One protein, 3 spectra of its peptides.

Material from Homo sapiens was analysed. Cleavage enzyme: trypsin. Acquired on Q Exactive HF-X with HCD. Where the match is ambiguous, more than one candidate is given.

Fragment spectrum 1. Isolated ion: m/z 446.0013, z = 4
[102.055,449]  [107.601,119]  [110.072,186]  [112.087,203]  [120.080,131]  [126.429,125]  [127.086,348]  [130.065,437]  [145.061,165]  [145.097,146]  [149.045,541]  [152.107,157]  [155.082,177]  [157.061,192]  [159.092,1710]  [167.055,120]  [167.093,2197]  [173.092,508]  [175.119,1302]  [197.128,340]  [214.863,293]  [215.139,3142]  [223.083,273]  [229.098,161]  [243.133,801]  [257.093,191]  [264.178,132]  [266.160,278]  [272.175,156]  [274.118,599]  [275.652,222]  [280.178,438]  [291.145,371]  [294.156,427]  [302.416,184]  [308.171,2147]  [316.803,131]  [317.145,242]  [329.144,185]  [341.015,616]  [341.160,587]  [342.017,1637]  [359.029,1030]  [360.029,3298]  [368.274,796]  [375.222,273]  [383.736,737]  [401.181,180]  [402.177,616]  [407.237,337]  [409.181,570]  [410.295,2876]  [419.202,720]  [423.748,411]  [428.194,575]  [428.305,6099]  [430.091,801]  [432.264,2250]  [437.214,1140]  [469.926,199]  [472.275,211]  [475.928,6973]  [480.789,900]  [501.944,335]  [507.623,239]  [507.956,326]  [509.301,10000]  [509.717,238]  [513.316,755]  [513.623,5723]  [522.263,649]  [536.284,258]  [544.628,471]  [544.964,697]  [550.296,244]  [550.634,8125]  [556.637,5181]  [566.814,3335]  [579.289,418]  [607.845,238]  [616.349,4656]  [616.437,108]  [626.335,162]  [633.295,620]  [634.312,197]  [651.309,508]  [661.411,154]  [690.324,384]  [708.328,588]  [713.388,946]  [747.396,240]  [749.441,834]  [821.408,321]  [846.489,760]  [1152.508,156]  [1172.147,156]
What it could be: {"LELH[Carbamidomethyl]VDGPPPRPQLR": "90%"}
Annotation: E immonium 102.055, H immonium 110.072, R-NH3 immonium 112.087, internal-GP-CO 127.086, internal-GP 155.082, y1 175.119, a2 215.139, b2 243.133, internal-H[Carbamidomethyl]V-CO 266.160, b4(2+) 275.652, internal-LH[Carbamidomethyl]-CO 280.178, internal-H[Carbamidomethyl]V 294.156, internal-LH[Carbamidomethyl] 308.171, y6-NH3(2+) 375.222, y6(2+) 383.736, internal-LH[Carbamidomethyl]V 407.237, internal-H[Carbamidomethyl]VD 409.181, internal-ELH[Carbamidomethyl]-H2O 419.202, y7-NH3(2+) 423.748, y7(2+) 432.264, internal-ELH[Carbamidomethyl] 437.214, y8-NH3(2+) 472.275, y12(3+) 475.928, y8(2+) 480.789, y9(2+) 509.301, y4 513.316, y13(3+) 513.623, internal-LH[Carbamidomethyl]VD 522.263, internal-ELH[Carbamidomethyl]V 536.284, b4 550.296, y14(3+) 556.637, y10(2+) 566.814, y11(2+) 616.349, y12(2+) 713.388, b13(2+) 747.396, y6-NH3 749.441, b7 821.408, y7-NH3 846.489

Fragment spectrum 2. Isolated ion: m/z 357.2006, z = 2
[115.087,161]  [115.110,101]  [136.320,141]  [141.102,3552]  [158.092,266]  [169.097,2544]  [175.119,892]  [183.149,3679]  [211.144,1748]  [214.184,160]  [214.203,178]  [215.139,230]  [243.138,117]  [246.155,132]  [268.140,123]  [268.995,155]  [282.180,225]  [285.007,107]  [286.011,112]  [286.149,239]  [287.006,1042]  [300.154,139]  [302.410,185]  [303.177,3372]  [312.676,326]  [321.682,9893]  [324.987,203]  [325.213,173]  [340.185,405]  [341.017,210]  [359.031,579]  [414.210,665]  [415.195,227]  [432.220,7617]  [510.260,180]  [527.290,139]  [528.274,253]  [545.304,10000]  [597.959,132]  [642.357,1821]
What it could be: {"APLEGAR": "99%"}
Annotation: a2 141.102, y1-NH3 158.092, b2 169.097, y1 175.119, internal-PL-CO 183.149, internal-PL 211.144, y2 246.155, b3 282.180, y3-NH3 286.149, internal-LEG 300.154, y3 303.177, y6-H2O(2+) 312.676, y6(2+) 321.682, internal-PLE 340.185, y4-H2O 414.210, y4-NH3 415.195, y4 432.220, y5-H2O 527.290, y5-NH3 528.274, y5 545.304, y6 642.357

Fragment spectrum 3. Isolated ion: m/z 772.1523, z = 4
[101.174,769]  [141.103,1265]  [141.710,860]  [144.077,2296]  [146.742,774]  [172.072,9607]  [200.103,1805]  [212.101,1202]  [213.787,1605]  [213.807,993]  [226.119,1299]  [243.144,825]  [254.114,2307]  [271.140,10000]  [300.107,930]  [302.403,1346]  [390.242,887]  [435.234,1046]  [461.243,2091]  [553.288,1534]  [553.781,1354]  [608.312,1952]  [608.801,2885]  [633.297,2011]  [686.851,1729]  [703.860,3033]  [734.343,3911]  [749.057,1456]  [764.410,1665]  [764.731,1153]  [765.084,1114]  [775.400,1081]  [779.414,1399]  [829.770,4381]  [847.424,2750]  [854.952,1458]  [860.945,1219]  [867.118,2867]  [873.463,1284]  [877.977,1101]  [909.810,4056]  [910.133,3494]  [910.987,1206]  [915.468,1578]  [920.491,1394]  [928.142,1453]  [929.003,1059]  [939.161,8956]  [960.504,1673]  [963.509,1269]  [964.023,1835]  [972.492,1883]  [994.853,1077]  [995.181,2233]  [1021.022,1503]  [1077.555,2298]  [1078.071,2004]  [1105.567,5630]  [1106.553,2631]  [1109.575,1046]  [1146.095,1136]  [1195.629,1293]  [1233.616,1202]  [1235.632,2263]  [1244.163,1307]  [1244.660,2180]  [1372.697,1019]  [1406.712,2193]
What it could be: {"NGVAQEPVHLDSPAIK[Carbamidomethyl]HQFLLTGDTQGR": "85%"}
Annotation: a2 144.077, b2 172.072, internal-AQ 200.103, a3 243.144, b3-NH3 254.114, b3 271.140, y4 461.243, y6 633.297, y12(2+) 686.851, y7 734.343, y20(3+) 764.410, y13(2+) 779.414, y22(3+) 829.770, y8 847.424, y16-H2O(2+) 910.987, y24(3+) 915.468, y25(3+) 939.161, y9 960.504, y17(2+) 963.509, y18(2+) 1021.022, y19(2+) 1077.555, y20(2+) 1146.095, y21(2+) 1195.629, y11 1235.632, y22(2+) 1244.163, y22(2+) iso1 1244.660, y12 1372.697

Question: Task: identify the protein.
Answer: Alpha-1B-glycoprotein (A1BG, P04217).

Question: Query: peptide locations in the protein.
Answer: NGVAQEPVHLDSPAIKHQFLLTGDTQGR (63-90), APLEGAR (327-333), LELHVDGPPPRPQLR (392-406).

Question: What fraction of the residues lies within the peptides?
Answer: The covered part amounts to 50 of 495 residues (10%).